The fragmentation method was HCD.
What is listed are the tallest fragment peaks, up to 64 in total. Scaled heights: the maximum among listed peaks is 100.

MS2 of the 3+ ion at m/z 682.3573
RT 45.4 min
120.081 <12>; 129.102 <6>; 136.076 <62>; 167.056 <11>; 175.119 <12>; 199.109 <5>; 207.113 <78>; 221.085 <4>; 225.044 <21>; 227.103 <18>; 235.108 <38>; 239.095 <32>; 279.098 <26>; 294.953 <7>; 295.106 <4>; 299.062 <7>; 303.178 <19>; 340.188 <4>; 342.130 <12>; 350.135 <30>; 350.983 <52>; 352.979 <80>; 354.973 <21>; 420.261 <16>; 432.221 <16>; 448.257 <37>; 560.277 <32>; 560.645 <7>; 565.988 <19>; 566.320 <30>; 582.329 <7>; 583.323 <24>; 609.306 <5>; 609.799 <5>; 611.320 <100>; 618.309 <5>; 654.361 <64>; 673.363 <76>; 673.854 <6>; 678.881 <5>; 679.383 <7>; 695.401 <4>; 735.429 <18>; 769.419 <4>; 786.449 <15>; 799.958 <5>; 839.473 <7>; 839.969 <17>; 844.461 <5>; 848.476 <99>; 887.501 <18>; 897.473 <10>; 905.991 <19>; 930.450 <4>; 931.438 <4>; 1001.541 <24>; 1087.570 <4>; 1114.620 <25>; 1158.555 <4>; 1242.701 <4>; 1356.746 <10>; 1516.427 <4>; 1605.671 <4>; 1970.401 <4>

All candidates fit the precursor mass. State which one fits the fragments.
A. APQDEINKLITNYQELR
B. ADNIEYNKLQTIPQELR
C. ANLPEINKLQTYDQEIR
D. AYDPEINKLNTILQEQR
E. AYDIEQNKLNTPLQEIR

D
For the b and y ions, the match counts are 1 for A, 1 for B, 1 for C, 19 for D and 5 for E.

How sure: highly likely, 90%
Fragment assignments: 136.076 = immonium Y, 175.119 = y1, 199.109 = internal PE-CO, 207.113 = a2, 227.103 = internal PE, 235.108 = b2, 279.098 = internal YD, 303.178 = y2, 340.188 = internal PEI, 342.130 = internal DPE, 350.135 = b3, 432.221 = y3, 560.277 = y4, 565.988 = y14^3+, 566.320 = y14^3+ isotope, 582.329 = internal PEINK, 673.363 = y5, 678.881 = y11^2+, 679.383 = y11^2+ isotope, 735.429 = y12^2+, 769.419 = y6-NH3, 786.449 = y6, 799.958 = y13^2+, 839.473 = y14-H2O^2+, 839.969 = y14-NH3^2+, 848.476 = y14^2+, 887.501 = y7, 897.473 = y15-NH3^2+, 905.991 = y15^2+, 931.438 = b8, 1001.541 = y8, 1114.620 = y9, 1242.701 = y10, 1356.746 = y11